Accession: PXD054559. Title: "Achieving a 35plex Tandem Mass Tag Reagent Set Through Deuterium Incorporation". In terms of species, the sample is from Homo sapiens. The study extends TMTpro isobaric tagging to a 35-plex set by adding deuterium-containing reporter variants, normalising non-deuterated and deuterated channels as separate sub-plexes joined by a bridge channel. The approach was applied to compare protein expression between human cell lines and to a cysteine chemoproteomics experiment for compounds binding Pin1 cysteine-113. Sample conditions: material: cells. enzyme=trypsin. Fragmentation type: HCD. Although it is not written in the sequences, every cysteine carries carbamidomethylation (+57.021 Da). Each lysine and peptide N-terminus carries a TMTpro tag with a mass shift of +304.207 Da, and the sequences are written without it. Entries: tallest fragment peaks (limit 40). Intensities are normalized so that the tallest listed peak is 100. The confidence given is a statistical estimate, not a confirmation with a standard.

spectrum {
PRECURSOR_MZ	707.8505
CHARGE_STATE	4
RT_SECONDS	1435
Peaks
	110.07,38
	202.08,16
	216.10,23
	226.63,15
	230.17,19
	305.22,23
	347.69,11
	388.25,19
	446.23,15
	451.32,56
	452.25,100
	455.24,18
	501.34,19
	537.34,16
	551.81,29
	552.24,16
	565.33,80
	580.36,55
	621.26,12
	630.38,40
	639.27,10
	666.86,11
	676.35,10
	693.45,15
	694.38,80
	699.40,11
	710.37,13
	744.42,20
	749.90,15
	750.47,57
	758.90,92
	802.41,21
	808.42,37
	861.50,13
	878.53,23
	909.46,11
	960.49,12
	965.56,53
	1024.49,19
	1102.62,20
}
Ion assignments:
- 110.07: imm H
- 202.08: internal NS
- 216.10: internal NT
- 305.22: whole tag
- 451.32: y1
- 452.25: b1
- 501.34: b2-CH4SO
- 537.34: a2
- 551.81: y7^2
- 552.24: internal PSTEH
- 565.33: b2
- 580.36: y2
- 630.38: b3-CH4SO
- 639.27: internal PSTEHS
- 666.86: y9^2
- 693.45: y3
- 694.38: b3
- 710.37: y10^2
- 744.42: b4-CH4SO
- 749.90: y11-H2O^2
- 750.47: y4
- 758.90: y11^2
- 802.41: y12^2
- 808.42: b4
- 861.50: y5-NH3
- 878.53: y5
- 909.46: b5
- 960.49: b6-CH4SO
- 965.56: y6
- 1024.49: b6
- 1102.62: y7
Sequence: M[+15.9949]LENTDNSSPSTEHSQGLEK [0.99]
Chemical formula: C104[13C]14H192N28[15N]4O45S
Explained intensity: 89%
Bond coverage: 17 of 19
Neutral mass: 2827.373 Da
Stretches of unproven order: N7-S8, T12-E13